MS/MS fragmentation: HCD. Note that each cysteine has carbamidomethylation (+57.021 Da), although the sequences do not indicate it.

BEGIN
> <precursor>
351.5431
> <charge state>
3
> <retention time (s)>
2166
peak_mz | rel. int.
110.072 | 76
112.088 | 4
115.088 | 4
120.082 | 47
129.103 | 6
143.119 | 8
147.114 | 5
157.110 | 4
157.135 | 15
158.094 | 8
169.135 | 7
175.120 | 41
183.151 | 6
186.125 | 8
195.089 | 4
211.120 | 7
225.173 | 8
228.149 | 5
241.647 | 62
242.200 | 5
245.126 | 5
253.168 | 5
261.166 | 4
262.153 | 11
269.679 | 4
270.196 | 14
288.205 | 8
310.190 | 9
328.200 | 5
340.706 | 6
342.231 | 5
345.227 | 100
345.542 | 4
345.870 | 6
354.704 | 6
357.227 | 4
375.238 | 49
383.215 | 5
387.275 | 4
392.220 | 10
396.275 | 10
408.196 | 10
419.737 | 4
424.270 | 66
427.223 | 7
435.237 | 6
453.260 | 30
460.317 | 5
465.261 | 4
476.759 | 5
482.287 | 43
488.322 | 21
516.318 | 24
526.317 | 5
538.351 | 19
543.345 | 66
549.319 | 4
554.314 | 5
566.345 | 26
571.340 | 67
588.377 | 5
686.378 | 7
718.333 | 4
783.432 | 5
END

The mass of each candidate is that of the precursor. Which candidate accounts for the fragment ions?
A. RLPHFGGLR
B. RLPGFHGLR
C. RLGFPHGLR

Option B. Totals of matched b and y ions: 10 for A, 13 for B and 11 for C.

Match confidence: very strong, 99%
Annotated peaks: H immonium at 110.072 | R-NH3 immonium at 112.088 | F immonium at 120.082 | y1-H2O at 157.110 | y1-NH3 at 158.094 | y1 at 175.120 | internal HG at 195.089 | y4^2 at 241.647 | a2 at 242.200 | b2-NH3 at 253.168 | b2 at 270.196 | y2 at 288.205 | y3-NH3 at 328.200 | y3 at 345.227 | parent-H2O^3 at 345.542 | parent-NH3^3 at 345.870 | b6^2 at 354.704 | b7^2 at 383.215 | y7^2 at 392.220 | a4 at 396.275 | b4 at 424.270 | y4-NH3 at 465.261 | y4 at 482.287 | a5 at 543.345 | b5-NH3 at 554.314 | b5 at 571.340 | y6 at 686.378 | y7 at 783.432